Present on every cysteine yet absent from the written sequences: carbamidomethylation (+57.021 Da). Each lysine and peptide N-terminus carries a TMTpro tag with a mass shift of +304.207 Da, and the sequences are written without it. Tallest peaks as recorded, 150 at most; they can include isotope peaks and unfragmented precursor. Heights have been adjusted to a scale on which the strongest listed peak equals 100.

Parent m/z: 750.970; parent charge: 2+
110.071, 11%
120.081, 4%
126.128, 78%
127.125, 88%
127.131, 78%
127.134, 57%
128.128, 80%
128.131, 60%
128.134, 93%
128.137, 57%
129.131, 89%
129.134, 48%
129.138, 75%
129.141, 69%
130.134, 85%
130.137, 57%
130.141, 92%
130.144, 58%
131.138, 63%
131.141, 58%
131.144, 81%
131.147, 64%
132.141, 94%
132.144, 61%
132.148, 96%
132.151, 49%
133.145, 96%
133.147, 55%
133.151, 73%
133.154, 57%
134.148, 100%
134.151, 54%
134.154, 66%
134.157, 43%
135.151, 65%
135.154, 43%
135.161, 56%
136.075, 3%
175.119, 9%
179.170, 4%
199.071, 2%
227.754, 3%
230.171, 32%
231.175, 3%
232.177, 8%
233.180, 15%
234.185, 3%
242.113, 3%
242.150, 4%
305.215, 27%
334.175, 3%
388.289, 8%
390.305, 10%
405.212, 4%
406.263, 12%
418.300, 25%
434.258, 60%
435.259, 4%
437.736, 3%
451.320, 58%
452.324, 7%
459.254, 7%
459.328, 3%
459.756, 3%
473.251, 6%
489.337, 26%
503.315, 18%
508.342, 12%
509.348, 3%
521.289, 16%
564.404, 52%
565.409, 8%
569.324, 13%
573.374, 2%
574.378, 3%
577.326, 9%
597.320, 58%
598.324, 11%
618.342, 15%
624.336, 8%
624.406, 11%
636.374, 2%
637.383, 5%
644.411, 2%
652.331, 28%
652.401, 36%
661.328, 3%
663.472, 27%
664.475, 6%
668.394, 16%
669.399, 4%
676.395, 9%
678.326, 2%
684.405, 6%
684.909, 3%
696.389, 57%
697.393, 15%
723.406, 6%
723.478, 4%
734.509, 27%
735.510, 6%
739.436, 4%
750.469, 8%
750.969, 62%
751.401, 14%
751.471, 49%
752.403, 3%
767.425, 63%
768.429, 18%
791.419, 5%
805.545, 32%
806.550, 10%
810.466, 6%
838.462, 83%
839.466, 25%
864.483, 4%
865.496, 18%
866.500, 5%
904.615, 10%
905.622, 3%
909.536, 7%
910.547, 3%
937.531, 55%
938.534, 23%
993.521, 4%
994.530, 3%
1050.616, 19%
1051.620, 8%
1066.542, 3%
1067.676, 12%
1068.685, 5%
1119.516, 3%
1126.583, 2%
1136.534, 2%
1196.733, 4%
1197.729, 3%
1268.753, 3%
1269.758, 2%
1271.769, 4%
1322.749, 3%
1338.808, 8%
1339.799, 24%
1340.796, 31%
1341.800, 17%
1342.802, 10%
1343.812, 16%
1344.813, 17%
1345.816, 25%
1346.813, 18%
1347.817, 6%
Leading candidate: EYVAAVLK
ID confidence: firm, 99%
PTMs: only the fixed ones; Chemical formula: C58[13C]14H119N11[15N]4O18; Calculated mass: 1499.9209 Da; Backbone bonds with an ion: 7 of 7; Source protein: Vacuolar protein sorting-associated protein 11 homolog (VPS11, Q9H270); Neutral mass: 1499.925 Da; Order not fixed by the main ion series: none
Peaks accounted for:
y1	451.320
y2	564.404
y3	663.472
y4	734.509
y5	805.545
y6	904.615
y7	1067.676
b1	434.258
b2	597.320
b3	696.389
b4	767.425
b5	838.462
b6	937.531
b7	1050.616
a1	406.263
a2	569.324
a3	668.394
a4	739.436
a5	810.466
a6	909.536
precursor 2+	750.969
VAA internal	242.150
YVA internal	334.175
YVAA internal	405.212
imm. Y	136.075
cleaved tag	305.215
reporter	126.128
reporter	127.125
reporter	127.131
reporter	127.134
reporter	128.128
reporter	128.131
reporter	128.134
reporter	128.137
reporter	129.131
reporter	129.134
reporter	129.138
reporter	129.141
reporter	130.134
reporter	130.137
reporter	130.141
reporter	130.144
reporter	131.138
reporter	131.141
reporter	131.144
reporter	131.147
reporter	132.141
reporter	132.144
reporter	132.148
reporter	132.151
reporter	133.145
reporter	133.147
reporter	133.151
reporter	133.154
reporter	134.148
reporter	134.151
reporter	134.154
reporter	134.157
reporter	135.151
reporter	135.154
reporter	135.161
b1 13C	435.259
y1 13C	452.324
y2 13C	565.409
b2 13C	598.324
y3 13C	664.475
a3 13C	669.399
b3 13C	697.393
y4 13C	735.510
precursor 2+ 13C	751.471
b4 13C	768.429
y5 13C	806.550
b5 13C	839.466
y6 13C	905.622
a6 13C	910.547
b6 13C	938.534
b7 13C	1051.620
y7 13C	1068.685

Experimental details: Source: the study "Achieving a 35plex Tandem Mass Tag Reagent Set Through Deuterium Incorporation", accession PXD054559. Organism of origin: Homo sapiens. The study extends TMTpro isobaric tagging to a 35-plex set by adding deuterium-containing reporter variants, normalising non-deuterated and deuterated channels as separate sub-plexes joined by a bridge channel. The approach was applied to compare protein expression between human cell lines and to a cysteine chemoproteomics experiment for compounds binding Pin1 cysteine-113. Sample details: material: cells. The protein sample was treated with trypsin for digestion. Fragmentation was carried out by HCD.